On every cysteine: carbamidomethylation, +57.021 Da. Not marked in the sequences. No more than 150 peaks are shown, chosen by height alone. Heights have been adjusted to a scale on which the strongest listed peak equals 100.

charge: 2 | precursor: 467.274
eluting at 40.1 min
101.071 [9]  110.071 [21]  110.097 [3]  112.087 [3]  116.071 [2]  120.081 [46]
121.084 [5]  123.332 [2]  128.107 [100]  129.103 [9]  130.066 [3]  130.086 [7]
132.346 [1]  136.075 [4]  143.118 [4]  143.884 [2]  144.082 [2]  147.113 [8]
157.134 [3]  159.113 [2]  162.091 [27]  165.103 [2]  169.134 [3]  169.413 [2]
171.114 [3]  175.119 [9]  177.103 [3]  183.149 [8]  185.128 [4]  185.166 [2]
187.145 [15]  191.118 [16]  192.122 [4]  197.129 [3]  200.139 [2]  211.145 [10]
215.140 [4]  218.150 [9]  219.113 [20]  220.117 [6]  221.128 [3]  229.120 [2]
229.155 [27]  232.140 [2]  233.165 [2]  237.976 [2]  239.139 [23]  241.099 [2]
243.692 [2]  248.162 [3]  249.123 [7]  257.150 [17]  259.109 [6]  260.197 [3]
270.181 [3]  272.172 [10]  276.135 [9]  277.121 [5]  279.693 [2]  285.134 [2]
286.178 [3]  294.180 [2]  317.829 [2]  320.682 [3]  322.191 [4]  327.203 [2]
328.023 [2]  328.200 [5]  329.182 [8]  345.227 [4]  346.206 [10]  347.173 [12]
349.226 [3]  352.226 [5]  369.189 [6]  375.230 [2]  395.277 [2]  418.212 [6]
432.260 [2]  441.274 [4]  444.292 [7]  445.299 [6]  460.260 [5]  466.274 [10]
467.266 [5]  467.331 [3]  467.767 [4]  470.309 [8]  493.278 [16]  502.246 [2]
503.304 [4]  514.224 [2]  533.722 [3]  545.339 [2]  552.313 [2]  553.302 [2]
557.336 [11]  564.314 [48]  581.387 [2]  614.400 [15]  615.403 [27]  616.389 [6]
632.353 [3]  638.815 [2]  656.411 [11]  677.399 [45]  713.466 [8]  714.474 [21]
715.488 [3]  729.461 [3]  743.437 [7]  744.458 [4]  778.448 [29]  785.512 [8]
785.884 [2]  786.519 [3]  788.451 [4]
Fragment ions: 101.071 [Q immonium]; 120.081 [F immonium]; 121.084 [F immonium 13C]; 128.107 [a1]; 129.103 [y1-H2O]; 130.086 [y1-NH3]; 147.113 [y1]; 157.134 [internal IA-CO]; 185.128 [internal IA]; 187.145 [internal TI-CO]; 191.118 [internal AF-CO]; 192.122 [internal AF-CO 13C]; 197.129 [internal TI-H2O]; 200.139 [y2-H2O]; 215.140 [internal TI]; 218.150 [y2]; 219.113 [internal AF]; 220.117 [internal AF 13C]; 229.155 [a2]; 239.139 [b2-H2O]; 257.150 [b2]; 276.135 [internal FQ]; 286.178 [internal TIA]; 328.200 [y3-H2O]; 329.182 [y3-NH3]; 346.206 [y3]; 347.173 [internal AFQ]; 352.226 [b3-H2O]; 418.212 [internal AFQA]; 441.274 [b4]; 460.260 [internal IAFQ]; 493.278 [y4]; 564.314 [y5]; 677.399 [y6]; 778.448 [y7]
Top hit: (+42.01)-LTIAFQAK - near certain
Modifications: acetylation on the N-terminus
Calculated monoisotopic mass: 932.5331 Da
Share of listed intensity explained: 57%
Bonds covered: 7 of 7
Protein: Cold shock domain-containing protein E1 (CSDE1, O75534)
Residues: 468-475
Protein's organism: Homo sapiens

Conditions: The sample material stems from Homo sapiens. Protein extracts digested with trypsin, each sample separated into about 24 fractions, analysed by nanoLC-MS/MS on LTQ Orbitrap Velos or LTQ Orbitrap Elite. Proteins were proteolysed with trypsin. Ions fragmented via HCD.